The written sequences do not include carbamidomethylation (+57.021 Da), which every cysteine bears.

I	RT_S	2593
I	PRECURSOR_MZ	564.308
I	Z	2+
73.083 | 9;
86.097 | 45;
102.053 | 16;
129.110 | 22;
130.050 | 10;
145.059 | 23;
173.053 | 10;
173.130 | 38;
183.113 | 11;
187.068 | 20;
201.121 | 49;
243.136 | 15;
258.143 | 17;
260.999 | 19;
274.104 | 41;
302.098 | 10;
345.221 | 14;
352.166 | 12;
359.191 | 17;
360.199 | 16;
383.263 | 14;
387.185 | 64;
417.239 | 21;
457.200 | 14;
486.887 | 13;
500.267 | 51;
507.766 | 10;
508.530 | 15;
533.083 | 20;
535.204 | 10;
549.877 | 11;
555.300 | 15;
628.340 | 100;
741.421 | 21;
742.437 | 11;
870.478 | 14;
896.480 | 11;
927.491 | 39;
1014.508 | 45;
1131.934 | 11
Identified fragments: imm. L/I 86.097, imm. E 102.053, internal SG 145.059, a2 173.130, b2-H2O 183.113, internal GE 187.068, b2 201.121, b3 258.143, internal SGE 274.104, y3 345.221, a4 359.191, b4 387.185, b5 500.267, y10++ 507.766, p-H2O++ 555.300, y6 628.340, y7 741.421, y8 870.478, b9 896.480, y9 927.491, y10 1014.508
Leading candidate: ISGELPADIGR (99%)
Molecular formula: C48H82N14O17 | Bond coverage: 7 of 10 | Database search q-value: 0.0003

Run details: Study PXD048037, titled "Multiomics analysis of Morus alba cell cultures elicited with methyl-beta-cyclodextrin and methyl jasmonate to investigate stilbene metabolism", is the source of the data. Taxon: Morus alba. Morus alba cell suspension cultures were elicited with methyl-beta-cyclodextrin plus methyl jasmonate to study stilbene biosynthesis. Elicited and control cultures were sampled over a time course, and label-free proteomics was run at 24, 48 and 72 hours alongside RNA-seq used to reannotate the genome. Conditions of this sample: material: suspension culture cells; extract: total protein, phenol extraction, tryptic digest; time: 24 h. Proteolysis: trypsin. Instrument: 6550 iFunnel Q-TOF LC/MS (fragmentation by CID).